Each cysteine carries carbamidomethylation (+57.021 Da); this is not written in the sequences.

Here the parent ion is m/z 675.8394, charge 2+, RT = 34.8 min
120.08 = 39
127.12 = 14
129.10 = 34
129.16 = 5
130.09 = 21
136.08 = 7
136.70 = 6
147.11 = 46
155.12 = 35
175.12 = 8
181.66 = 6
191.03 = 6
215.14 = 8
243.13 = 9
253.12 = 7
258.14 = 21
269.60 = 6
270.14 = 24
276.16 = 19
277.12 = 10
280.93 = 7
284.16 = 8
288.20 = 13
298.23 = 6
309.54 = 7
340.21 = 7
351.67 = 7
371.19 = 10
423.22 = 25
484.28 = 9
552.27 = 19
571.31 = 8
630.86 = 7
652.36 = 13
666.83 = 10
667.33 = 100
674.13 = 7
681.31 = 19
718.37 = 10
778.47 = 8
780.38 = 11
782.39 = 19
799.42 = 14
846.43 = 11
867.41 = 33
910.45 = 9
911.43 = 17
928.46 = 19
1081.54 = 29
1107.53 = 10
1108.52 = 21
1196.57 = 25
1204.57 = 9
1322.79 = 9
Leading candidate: (+26)-KDTLSVEEFEK
Match confidence: good
Precursor mass error: -5.3 ppm
Protein: Uncharacterized protein (Fjoh_0504, A5FMM2)
Organism: Flavobacterium johnsoniae
Measured neutral mass: 1349.664 Da
Order not fixed by the main ion series: none
Peak labels:
  120.08 Imm-F
  127.12 a1
  129.10 y1-H2O
  130.09 y1-NH3
  147.11 y1
  155.12 b1
  215.14 TL internal
  253.12 b2-NH3
  258.14 y2-H2O
  270.14 b2
  276.16 y2
  277.12 EF internal
  371.19 b3
  423.22 y3
  484.28 b4
  552.27 y4
  571.31 b5
  652.36 b6-H2O
  666.83 prec-H2O^2
  667.33 prec-NH3^2
  681.31 y5
  780.38 y6
  782.39 b7-NH3
  799.42 b7
  867.41 y7
  910.45 b8-H2O
  911.43 b8-NH3
  928.46 b8
  1081.54 y9
  1196.57 y10
  1204.57 b10

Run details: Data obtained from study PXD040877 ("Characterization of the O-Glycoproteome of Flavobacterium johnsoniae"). Origin (species): Flavobacterium johnsoniae UW101. Enzyme: trypsin. Instrument | Orbitrap Fusion Lumos.